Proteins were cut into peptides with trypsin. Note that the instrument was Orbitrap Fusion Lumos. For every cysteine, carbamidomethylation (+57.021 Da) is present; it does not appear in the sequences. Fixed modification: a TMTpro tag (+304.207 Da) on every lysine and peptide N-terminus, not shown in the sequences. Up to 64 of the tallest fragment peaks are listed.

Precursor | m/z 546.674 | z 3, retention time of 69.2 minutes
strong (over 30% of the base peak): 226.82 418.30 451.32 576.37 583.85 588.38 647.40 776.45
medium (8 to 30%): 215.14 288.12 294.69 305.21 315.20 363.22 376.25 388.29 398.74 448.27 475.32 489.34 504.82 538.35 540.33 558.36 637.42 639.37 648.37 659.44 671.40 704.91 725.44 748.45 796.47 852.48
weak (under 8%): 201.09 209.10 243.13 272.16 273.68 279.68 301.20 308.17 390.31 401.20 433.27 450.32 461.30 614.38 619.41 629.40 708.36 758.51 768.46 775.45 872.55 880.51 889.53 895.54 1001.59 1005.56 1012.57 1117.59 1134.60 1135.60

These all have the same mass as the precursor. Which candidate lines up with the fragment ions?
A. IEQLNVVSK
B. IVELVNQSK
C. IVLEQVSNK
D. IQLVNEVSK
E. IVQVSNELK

Choice D, IQLVNEVSK.

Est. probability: 0.99
Peak annotations: intact tag at 305.21, a1 at 390.31, b1 at 418.30, y1 at 451.32, y2 at 538.35, y3-H2O at 619.41, y3 at 637.42, b3 at 659.44, y4-H2O at 748.45, b4 at 758.51, b5 at 872.55, y5 at 880.51, b6 at 1001.59
Probably co-isolated: LGTAEIESALVAHHK, 4+, precursor 546.82. Ions: b2 at 475.32, b3 at 576.37, y2 at 588.38, b4 at 647.40, y3 at 725.44, b5 at 776.45, y4 at 796.47, b6 at 889.53, y5 at 895.54